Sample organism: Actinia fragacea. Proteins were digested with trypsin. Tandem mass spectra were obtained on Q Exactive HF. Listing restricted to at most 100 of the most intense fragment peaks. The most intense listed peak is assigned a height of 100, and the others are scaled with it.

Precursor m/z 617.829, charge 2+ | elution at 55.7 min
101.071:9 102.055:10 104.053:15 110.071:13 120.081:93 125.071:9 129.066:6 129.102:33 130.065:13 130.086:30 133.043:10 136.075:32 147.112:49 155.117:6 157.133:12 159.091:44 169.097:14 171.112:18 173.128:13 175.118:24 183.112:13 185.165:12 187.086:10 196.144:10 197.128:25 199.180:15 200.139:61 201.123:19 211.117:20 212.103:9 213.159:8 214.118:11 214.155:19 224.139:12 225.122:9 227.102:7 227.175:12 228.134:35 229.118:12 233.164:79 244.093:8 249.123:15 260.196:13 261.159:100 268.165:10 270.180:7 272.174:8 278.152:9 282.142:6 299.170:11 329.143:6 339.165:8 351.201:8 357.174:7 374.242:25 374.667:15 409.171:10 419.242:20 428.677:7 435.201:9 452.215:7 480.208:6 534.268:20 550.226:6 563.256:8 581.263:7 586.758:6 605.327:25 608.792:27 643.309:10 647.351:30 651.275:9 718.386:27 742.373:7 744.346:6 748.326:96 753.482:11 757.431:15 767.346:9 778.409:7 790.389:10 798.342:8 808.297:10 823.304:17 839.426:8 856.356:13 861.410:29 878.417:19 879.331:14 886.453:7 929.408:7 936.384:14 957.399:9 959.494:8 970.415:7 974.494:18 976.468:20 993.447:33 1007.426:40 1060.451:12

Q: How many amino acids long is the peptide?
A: 11 residues long.

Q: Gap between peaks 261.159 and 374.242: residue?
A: The difference is 113.083, which corresponds to leucine or isoleucine (L/I), residue mass 113.084.

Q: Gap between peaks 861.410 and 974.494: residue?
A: The gap amounts to 113.084; the matching residue is leucine or isoleucine (L/I) at residue mass 113.084.

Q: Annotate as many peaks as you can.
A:
147.112,y1 +K
435.201,y4 +C(cam)AG
550.226,y5 +D
651.275,y6 +T
748.326,y7 +P
374.667,y7(2+)
861.410,y8 +L
974.494,y9 +I
261.159,b2 +FL
374.242,b3 +I
129.102,y1-H2O
130.086,y1-NH3
233.164,a2
120.081,immonium F
133.043,immonium C(cam)

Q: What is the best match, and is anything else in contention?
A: FLILPTDC(cam)AGK (confidence 0.99)
Probable second peptide in the scan: QLDC(cam)ALDLMR (2+), giving y1 175.118, b3 357.174, y3 419.242, y4 534.268, y5 647.351, y6 718.386, y7 878.417, y8 993.447